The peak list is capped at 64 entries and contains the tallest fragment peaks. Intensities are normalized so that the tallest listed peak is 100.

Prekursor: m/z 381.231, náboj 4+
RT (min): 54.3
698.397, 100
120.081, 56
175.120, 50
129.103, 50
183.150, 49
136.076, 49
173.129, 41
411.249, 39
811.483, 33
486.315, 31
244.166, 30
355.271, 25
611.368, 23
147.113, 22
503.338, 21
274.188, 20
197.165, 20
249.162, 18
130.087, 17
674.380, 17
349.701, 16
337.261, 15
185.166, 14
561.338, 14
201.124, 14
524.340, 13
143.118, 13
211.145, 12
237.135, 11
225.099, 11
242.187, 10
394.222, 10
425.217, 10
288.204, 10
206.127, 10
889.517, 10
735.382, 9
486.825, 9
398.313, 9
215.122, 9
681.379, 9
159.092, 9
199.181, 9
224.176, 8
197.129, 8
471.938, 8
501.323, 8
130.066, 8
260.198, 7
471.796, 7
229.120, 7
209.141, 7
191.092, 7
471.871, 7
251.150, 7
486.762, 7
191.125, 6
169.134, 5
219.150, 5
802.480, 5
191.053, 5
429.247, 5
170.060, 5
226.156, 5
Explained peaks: y1 = 175.120, y2 = 274.188, y3 = 411.249, y3 2+ = 206.127, y5 = 611.368, y6 = 698.397, y6 2+ = 349.701, y7 = 811.483, b2 = 242.187, b3 = 355.271, b4 = 486.315, y3-NH3 = 394.222, b2-H2O = 224.176, b3-H2O = 337.261, b3-H2O 2+ = 169.134, internal SSIH = 425.217
Proposed peptides: {"KLLMQPLSSIHVR": "99%"}
Molecular formula: C68H120N20O17S | Calculated monoisotopic mass: 1520.8861 Da | Intensity explained: 37% | Bonds covered: 9 of 12 | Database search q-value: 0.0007 | Protein match: Telomere-associated protein RIF1 (RIF1, Q5UIP0) | Taxon: Homo sapiens

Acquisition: The analysed material came from Homo sapiens. Sample details: strain: HEK293T; material: cells; genotype: SFB tag knock-in at endogenous RIF1 N-terminus; treatment: bait: SFB-RIF1; extract: chromatin fraction, tandem affinity purification. Digested with trypsin. Mass spectrometer Q Exactive HF, fragmentation HCD.